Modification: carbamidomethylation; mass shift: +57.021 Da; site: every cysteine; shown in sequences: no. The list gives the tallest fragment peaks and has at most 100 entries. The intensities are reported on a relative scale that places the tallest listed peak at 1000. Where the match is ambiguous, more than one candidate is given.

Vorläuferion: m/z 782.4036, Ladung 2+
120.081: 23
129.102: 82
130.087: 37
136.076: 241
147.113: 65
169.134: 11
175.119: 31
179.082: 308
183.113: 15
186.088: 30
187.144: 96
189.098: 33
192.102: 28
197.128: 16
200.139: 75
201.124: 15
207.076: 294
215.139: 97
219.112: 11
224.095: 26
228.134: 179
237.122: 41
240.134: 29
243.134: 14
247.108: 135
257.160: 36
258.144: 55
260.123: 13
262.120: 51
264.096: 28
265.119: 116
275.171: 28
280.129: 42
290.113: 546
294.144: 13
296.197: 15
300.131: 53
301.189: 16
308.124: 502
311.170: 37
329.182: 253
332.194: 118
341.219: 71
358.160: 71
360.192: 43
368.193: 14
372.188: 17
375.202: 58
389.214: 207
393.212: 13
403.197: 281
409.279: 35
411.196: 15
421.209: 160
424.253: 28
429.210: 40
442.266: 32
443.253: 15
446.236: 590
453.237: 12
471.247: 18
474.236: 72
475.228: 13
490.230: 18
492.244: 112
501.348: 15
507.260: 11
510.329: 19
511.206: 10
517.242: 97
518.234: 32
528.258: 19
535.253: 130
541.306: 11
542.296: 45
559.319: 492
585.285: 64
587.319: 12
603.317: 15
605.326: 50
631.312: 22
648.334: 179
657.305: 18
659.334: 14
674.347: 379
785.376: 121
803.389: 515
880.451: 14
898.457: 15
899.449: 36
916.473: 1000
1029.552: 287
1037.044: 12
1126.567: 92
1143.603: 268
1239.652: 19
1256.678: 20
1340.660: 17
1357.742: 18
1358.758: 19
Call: (carb)-YTLNILEDIGGGQK, very likely
Molecular formula: C68H110N18O24 | Precursor error: -0.9 ppm | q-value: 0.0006 | Observed mass: 1562.793 Da | Order not shown by the fragments: none
Annotated peaks: y1-H2O = 129.102 | y1-NH3 = 130.087 | immonium Y = 136.076 | y1 = 147.113 | a1 = 179.082 | int. GQ = 186.088 | int. TL-CO = 187.144 | int. TL-H2O = 197.128 | int. LN-CO = 200.139 | b1 = 207.076 | int. TL = 215.139 | int. LN = 228.134 | int. LE = 243.134 | y2-H2O = 257.160 | y2-NH3 = 258.144 | y2 = 275.171 | a2 = 280.129 | b2-H2O = 290.113 | int. GGGQ = 300.131 | b2 = 308.124 | int. TLN-H2O = 311.170 | int. TLN = 329.182 | y3 = 332.194 | int. LNI = 341.219 | int. LED = 358.160 | y4-NH3 = 372.188 | y4 = 389.214 | a3 = 393.212 | b3-H2O = 403.197 | b3 = 421.209 | y5-NH3 = 429.210 | int. TLNI = 442.266 | y5 = 446.236 | int. ILED = 471.247 | b4-H2O = 517.242 | b4 = 535.253 | y6-NH3 = 542.296 | y6 = 559.319 | b5-NH3 = 631.312 | b5 = 648.334 | y7 = 674.347 | y8-H2O = 785.376 | y8 = 803.389 | y9-H2O = 898.457 | y9-NH3 = 899.449 | y9 = 916.473 | y10 = 1029.552 | y11-NH3 = 1126.567 | y11 = 1143.603 | y12-NH3 = 1239.652 | y12 = 1256.678 | y13 = 1357.742

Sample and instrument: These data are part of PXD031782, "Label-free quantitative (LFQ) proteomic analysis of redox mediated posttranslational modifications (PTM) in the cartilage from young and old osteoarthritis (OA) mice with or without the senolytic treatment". The biological source of the sample is Mus musculus. Sample conditions: strain: C57BL/6; material: knee joint cartilage; health: osteoarthritis (anterior cruciate ligament transection). The proteins were cleaved with trypsin. Data acquired on Q Exactive HF.